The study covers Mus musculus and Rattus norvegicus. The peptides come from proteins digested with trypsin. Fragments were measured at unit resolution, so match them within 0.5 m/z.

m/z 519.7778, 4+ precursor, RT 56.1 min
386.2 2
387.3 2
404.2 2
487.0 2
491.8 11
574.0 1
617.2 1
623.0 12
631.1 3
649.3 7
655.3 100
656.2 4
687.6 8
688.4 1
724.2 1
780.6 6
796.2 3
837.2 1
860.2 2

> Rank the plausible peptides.
IPFKYNRPVEEWLQEK (firm, 99%)

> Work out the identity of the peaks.
655.3 (y15^3); 623.0 (b10^2 or y14^3); 687.6 (b11^2); 649.3 (b5); 780.6 (b12^2); 796.2 (y12^2); 860.2 (y13^2); 404.2 (y3)

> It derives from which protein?
Neurexin-3 (Nrxn3, Q6P9K9, Mus musculus), residues 1220 to 1235; the same sequence is also encoded elsewhere (other genes: 2).

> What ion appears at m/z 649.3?
The peak at m/z 649.3 is the ion b5, which here means the first 5 residues (IPFKY), charge 1+.

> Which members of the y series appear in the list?
y3, y12, y13 and y15.